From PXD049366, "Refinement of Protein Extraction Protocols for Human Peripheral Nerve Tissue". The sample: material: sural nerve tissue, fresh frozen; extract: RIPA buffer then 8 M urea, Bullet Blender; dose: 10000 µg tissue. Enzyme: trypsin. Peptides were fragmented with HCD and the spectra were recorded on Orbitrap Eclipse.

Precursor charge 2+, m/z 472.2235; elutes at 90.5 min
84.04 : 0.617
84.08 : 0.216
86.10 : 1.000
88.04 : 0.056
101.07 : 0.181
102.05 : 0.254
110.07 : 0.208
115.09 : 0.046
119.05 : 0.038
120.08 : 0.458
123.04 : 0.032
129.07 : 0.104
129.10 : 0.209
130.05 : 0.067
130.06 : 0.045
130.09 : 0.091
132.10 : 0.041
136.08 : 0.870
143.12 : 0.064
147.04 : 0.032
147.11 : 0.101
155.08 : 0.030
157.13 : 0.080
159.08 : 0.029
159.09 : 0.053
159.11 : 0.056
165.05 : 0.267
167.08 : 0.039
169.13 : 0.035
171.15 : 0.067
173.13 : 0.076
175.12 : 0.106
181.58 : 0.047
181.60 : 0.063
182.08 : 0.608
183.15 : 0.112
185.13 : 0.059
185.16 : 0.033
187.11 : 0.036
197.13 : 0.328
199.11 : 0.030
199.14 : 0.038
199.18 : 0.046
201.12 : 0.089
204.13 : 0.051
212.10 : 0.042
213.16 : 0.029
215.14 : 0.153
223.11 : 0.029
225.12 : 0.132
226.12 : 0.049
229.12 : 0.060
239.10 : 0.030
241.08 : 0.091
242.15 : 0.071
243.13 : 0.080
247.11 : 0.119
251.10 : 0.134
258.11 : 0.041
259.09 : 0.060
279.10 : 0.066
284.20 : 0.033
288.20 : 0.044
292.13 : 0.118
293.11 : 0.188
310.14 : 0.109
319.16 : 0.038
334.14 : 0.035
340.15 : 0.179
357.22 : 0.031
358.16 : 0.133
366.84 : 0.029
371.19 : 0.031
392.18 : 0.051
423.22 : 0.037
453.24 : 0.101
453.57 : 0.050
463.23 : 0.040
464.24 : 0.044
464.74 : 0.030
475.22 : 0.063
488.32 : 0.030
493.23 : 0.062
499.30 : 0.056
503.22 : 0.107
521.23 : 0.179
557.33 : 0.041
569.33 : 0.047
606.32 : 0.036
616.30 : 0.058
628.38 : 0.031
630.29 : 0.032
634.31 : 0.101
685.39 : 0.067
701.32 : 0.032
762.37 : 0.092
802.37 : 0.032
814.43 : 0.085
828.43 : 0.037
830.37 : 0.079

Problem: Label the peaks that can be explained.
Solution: 182.08 = y1 +Y, 310.14 = y2 +Q, 423.22 = y3 +I, 701.32 = y5 +DY, 243.13 = b2 +EI, 358.16 = b3 +D, 521.23 = b4 +Y, 634.31 = b5 +I, 762.37 = b6 +Q, 292.13 = y2-H2O, 293.11 = y2-NH3, 225.12 = b2-H2O, 340.15 = b3-H2O, 503.22 = b4-H2O, 616.30 = b5-H2O, 102.05 = a1, 215.14 = a2, 493.23 = a4, 392.18 = internal IDY, 84.04 = imm E-H2O, 86.10 = imm L/I, 88.04 = imm D, 101.07 = imm Q, 136.08 = imm Y

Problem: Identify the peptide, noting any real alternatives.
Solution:
* EIDYIQY	95%